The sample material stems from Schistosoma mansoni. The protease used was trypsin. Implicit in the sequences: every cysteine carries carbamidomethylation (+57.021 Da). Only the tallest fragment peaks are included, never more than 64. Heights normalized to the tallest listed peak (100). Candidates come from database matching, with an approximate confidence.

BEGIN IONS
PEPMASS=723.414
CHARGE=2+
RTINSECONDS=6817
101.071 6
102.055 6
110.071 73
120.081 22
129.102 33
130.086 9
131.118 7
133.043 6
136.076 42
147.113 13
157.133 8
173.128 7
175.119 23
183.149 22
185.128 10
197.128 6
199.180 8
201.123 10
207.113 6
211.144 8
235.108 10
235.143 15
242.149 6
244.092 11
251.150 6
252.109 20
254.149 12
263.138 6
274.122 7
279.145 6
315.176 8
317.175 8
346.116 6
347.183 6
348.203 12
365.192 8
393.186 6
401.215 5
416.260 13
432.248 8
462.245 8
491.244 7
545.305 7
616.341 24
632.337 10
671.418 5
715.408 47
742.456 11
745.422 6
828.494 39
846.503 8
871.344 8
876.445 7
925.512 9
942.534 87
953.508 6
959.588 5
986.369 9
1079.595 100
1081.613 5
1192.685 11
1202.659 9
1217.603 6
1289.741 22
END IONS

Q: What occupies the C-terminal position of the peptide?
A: Arginine, R.

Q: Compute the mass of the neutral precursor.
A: 1444.813 Da = 2 × (m/z − 1.00728).

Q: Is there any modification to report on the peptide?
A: Negative.

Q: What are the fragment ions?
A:
| m/z | ion |
|---|---|
| 102.055 | imm. E |
| 110.071 | imm. H |
| 129.102 | a2 |
| 157.133 | int. LA-CO |
| 175.119 | y1 |
| 183.149 | int. PI-CO |
| 185.128 | int. LA |
| 197.128 | int. VP |
| 211.144 | int. PI |
| 242.149 | int. LAG |
| 251.150 | int. IH |
| 252.109 | int. HN |
| 254.149 | b3 |
| 348.203 | int. PIH |
| 365.192 | int. IHN |
| 416.260 | y4 |
| 462.245 | int. PIHN |
| 545.305 | y5 |
| 616.341 | y6 |
| 715.408 | y7 |
| 828.494 | y8 |
| 925.512 | y9-NH3 |
| 942.534 | y9 |
| 1079.595 | y10 |
| 1192.685 | y11 |
| 1289.741 | y12 |

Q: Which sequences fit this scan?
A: GVPIHNIVAELAGR - 0.99